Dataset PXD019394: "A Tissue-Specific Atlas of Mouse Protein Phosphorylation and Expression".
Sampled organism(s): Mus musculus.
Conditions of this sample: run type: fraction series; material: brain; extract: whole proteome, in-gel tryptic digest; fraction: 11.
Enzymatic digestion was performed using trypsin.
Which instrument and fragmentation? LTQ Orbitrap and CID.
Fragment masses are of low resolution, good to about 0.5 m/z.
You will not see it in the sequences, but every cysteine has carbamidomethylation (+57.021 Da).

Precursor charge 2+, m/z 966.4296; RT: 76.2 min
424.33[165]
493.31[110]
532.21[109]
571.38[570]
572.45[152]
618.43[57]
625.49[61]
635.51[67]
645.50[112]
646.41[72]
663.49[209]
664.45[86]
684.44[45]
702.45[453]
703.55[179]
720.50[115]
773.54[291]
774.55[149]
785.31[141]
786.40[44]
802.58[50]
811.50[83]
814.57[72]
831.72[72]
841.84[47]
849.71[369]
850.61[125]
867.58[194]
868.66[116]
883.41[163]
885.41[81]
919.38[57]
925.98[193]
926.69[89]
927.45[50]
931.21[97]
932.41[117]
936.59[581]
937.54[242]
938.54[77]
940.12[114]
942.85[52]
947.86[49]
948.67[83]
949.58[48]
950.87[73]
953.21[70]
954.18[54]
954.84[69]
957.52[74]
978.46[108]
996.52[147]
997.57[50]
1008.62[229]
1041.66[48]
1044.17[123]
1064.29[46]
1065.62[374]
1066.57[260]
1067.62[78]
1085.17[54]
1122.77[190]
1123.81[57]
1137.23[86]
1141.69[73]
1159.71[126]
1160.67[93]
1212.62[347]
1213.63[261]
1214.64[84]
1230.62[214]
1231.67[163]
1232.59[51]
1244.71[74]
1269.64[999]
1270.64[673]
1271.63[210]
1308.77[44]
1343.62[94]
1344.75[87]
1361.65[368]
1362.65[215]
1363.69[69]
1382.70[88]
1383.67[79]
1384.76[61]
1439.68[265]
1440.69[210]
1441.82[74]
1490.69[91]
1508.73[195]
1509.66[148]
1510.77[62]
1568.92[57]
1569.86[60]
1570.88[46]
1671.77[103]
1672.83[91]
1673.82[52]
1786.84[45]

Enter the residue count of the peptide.
16 residues in total.

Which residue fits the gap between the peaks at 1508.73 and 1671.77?
The match is tyrosine (Y): gap 163.04, residue mass 163.06.

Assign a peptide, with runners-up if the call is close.
SFEEGLGFEYAMFYNK [almost certain, 99%]

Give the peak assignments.
424.33	y3
493.31	b4
532.21	b5-H2O
571.38	y4
572.45	y4 M+1
645.50	b6-H2O
663.49	b6
664.45	b6 M+1
684.44	y5-H2O
702.45	y5
703.55	y5 M+1
720.50	b7 or y12^2+
773.54	y6
774.55	y6 M+1
849.71	y14^2+
867.58	b8
868.66	b8 M+1
936.59	y7
937.54	y7 M+1
957.52	prec-H2O^2+
978.46	b9-H2O
996.52	b9
997.57	b9 M+1
1065.62	y8
1066.57	y8 M+1
1141.69	b10-H2O
1159.71	b10
1160.67	b10 M+1
1212.62	y9
1213.63	y9 M+1
1230.62	b11
1231.67	b11 M+1
1269.64	y10
1270.64	y10 M+1
1343.62	b12-H2O
1344.75	b12-H2O M+1
1361.65	b12
1362.65	b12 M+1
1382.70	y11
1383.67	y11 M+1
1439.68	y12
1440.69	y12 M+1
1490.69	b13-H2O
1508.73	b13
1509.66	b13 M+1
1568.92	y13
1569.86	y13 M+1
1671.77	b14
1672.83	b14 M+1

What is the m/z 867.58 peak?
Peak at m/z 867.58, assigned b8: the first 8 residues (SFEEGLGF), charge 1+.

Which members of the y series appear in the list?
y3, y4, y5, y6, y7, y8, y9, y10, y11, y12, y13 and y14.

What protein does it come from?
Acyl-coenzyme A thioesterase THEM4 (Them4, Q3UUI3), residues 105 to 120.